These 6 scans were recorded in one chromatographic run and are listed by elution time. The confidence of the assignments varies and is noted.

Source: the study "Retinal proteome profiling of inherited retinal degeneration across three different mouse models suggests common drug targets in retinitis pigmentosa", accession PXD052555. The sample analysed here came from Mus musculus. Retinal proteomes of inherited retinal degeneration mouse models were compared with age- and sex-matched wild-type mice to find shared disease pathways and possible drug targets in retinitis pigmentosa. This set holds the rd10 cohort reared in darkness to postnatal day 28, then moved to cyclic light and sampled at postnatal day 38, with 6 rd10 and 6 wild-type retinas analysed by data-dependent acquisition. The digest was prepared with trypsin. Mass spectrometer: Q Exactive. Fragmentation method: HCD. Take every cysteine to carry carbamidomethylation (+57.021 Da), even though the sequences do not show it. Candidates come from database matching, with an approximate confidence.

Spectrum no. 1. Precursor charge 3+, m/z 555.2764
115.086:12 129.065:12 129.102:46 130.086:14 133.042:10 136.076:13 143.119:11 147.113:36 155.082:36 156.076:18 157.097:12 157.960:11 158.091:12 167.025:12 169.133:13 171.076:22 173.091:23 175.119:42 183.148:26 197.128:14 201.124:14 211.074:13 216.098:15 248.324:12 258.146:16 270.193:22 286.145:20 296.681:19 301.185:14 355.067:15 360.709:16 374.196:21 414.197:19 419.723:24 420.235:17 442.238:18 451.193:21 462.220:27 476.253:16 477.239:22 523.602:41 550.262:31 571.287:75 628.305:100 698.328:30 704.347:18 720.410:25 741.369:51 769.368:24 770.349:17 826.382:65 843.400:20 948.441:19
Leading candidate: GARGEP[Oxidation]GGAGPIGPP[Oxidation]GER
Est. probability: 0.35
What each peak is: 628.31 y(6); 571.29 y(5); 826.38 b(10); 741.37 a(9); 175.12 y(1); 698.33 b(8); 462.22 b(11)^2+; 769.37 b(9); 419.72 y(8)^2+; 286.15 y(5)^2+; 158.09 y(1)-NH3; 129.07 b(2)

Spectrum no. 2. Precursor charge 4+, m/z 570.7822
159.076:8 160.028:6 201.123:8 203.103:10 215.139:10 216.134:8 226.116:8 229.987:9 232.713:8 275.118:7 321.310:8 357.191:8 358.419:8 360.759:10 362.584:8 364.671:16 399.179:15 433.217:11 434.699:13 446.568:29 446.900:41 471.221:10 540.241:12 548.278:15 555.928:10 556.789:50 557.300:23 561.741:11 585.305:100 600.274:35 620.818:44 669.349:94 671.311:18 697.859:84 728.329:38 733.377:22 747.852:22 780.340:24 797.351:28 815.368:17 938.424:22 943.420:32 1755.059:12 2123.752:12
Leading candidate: RGSP[Oxidation]GEAGSAGPAGPP[Oxidation]GLRGSP[Oxidation]GSR
Est. probability: 0.35
What each peak is: 585.31 y(12)^2+; 669.35 y(14)^2+; 697.86 y(15)^2+; 556.79 y(11)^2+; 620.82 y(13)^2+; 446.90 y(14)^3+ M+1; 728.33 b(8); 600.27 b(6); 943.42 b(11); 446.57 y(14)^3+; 797.35 b(9)-H2O; 733.38 y(16)^2+; 671.31 b(7); 815.37 b(9); 364.67 b(8)^2+; 399.18 b(9)-H2O^2+; 548.28 y(11)-NH3^2+; 434.70 b(10)-H2O^2+; 159.08 internal-SA; 226.12 internal-AGP

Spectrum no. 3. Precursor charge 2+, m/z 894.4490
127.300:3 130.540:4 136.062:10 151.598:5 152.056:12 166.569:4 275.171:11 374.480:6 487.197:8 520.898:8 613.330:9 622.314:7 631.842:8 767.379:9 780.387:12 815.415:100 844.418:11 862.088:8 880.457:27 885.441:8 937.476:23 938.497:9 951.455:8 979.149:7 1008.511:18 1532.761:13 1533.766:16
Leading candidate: TGPP[Oxidation]GPSGIAGPP[Oxidation]GPP[Oxidation]GAAGK
Est. probability: 0.30
What each peak is: 815.42 y(19)^2+; 880.46 y(10); 937.48 y(11); 1008.51 y(12); 1533.77 y(18) M+1; 1532.76 y(18); 780.39 b(9); 275.17 y(3); 613.33 y(7); 885.44 precursor-H2O^2+

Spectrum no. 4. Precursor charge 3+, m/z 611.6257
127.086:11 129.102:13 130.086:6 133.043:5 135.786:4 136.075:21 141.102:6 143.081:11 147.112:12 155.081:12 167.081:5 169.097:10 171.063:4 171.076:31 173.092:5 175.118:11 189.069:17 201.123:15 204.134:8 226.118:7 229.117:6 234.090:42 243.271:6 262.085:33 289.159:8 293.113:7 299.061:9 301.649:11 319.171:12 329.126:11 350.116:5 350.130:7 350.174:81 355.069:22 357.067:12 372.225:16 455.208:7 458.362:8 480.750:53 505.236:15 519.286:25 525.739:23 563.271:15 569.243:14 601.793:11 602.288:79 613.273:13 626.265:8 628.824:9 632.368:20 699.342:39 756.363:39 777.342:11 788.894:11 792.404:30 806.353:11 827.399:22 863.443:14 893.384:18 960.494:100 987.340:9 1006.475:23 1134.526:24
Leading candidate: GPP[Oxidation]GPM[Oxidation]GPP[Oxidation]GLAGPPGESGR
Est. probability: 0.30
Also possible: GP[Oxidation]P[Oxidation]GPMGPP[Oxidation]GLAGPPGESGR - 0.15; GPP[Oxidation]GP[Oxidation]MGPP[Oxidation]GLAGPPGESGR - 0.15
The doubt is over which residue is modified.
What each peak is for the first candidate: 350.17 y(7)^2+; 602.29 y(6); 756.36 y(8); 699.34 y(7); 1134.53 b(13); 1006.48 b(11); 827.40 y(9); 893.38 b(10); 505.24 y(5); 569.24 b(6); 319.17 y(3); 155.08 b(2); 301.65 y(6)^2+; 127.09 a(2); 175.12 y(1); 626.27 b(7); 226.12 internal-AGP

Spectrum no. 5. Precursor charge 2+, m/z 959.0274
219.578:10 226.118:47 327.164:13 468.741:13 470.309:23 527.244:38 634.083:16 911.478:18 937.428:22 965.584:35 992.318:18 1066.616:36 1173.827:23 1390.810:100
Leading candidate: PQTEAPQVTGPIEVPVVR
Est. probability: 0.90
What each peak is: 1390.81 y(13); 226.12 b(2); 527.24 b(5); 1066.62 y(10); 965.58 y(9); 470.31 y(4); 327.16 b(3)

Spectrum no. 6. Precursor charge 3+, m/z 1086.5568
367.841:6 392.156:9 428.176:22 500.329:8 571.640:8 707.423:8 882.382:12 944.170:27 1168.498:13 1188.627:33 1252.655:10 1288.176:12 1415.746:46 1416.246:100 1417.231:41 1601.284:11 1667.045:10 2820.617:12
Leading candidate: GPSGEPGTAGAP[Oxidation]GTAGPQGLLGAP[Oxidation]GILGLP[Oxidation]GSRGER
Est. probability: 0.30
What each peak is: 1416.25 y(31)^2+ M+1; 1415.75 y(31)^2+; 1188.63 y(25)^2+; 428.18 b(5); 1288.18 y(28)^2+; 882.38 b(11); 1252.66 y(27)^2+